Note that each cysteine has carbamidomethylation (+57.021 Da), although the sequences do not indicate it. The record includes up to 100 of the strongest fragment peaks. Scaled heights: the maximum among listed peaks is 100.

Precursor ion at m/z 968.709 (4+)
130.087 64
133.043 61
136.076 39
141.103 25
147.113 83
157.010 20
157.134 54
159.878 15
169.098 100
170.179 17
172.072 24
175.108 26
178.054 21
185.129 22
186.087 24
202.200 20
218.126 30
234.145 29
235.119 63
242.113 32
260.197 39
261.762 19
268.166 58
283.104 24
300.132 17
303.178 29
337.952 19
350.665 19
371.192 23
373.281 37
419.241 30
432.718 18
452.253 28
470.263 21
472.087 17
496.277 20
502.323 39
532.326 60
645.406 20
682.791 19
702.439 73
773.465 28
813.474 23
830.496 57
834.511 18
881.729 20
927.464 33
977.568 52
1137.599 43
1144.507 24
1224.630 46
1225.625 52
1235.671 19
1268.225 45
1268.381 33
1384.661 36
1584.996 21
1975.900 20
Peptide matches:
1. IAPHIIGAEDDDFGTEHEQINGQCSCFQSIELLK, 90%
Modifications: only the fixed ones | Chemical formula: C166H255N45O58S2 | Monoisotopic mass: 3870.7829 Da | Matched intensity: 57% | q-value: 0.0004 | Protein: Rho guanine nucleotide exchange factor 12 (ARHGEF12, Q9NZN5) | Location: 346-379 | Protein's organism: Homo sapiens
Identified fragments: 147.113 y1, 260.197 y2, 373.281 y3, 502.323 y4, 830.496 y7, 977.568 y8, 1137.599 y9, 1224.630 y10, 1384.661 y11, 185.129 b2, 419.241 b4, 532.326 b5, 645.406 b6, 773.465 b8, 130.087 y1-NH3, 813.474 y7-NH3, 157.134 a2, 141.103 internal AP-CO, 169.098 internal AP, 172.072 internal NG, 186.087 internal GQ, 235.119 internal PH, 300.132 internal NGQ, 371.192 internal EQI, 133.043 immonium C(cam), 1225.625 y10 isotope

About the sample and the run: The sample was taken from Homo sapiens. Sample details: treatment: no cross-linker; extract: anti-CCT antibody immunoprecipitation. The peptides come from proteins digested with trypsin. Run on Q Exactive HF, fragmented with HCD.